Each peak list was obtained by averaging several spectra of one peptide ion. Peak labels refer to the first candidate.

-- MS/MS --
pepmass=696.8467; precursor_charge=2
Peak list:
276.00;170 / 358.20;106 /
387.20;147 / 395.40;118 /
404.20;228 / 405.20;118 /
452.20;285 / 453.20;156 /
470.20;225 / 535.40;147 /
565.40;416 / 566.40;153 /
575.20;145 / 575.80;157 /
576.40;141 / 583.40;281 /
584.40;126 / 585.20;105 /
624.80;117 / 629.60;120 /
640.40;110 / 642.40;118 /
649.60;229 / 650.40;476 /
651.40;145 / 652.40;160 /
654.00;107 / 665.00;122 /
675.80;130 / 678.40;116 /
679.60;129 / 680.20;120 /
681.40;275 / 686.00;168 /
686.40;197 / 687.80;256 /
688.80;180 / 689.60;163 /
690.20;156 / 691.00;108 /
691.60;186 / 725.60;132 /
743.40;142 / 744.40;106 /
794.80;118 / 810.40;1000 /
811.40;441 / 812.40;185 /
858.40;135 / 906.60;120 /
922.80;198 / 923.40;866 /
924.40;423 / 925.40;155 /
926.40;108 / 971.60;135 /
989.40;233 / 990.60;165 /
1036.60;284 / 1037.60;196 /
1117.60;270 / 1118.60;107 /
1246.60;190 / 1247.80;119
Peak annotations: y(2) 276.00 | y(3) 404.20 | y(4) 535.40 | y(5) 650.40 | y(6) 810.40 | y(7) 923.40 | y(8) 1036.60 | y(10)++ 624.80 | b(5) 470.20 | b(6) 583.40 | b(7) 743.40 | b(8) 858.40 | b(9) 989.40 | b(10) 1117.60 | b(11) 1246.60 | y(3)-NH3 387.20 | b(5)-H2O 452.20 | b(6)-H2O 565.40 | precursor-H2O++ 687.80 | b(6)-H2O isotope 566.40 | b(6) isotope 584.40 | y(5) isotope 651.40 | y(6) isotope 811.40 | y(7) isotope 924.40 | b(9) isotope 990.60 | y(8) isotope 1037.60 | b(10) isotope 1118.60
ID: GSVLLLC[Carbamidomethyl]DMQEK (high, 99%)
PTMs: carbamidomethylation on C7
Chemical formula: C58H101N15O20S2
Calculated monoisotopic mass: 1391.6789 Da
Share of listed intensity explained: 59%
Organism: Danio rerio
Order not shown by the fragments: G1-S2, V3-L4

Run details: Biological source: Danio rerio. Fragmentation method: CID. MS2 resolution: low (0.5 m/z tolerance).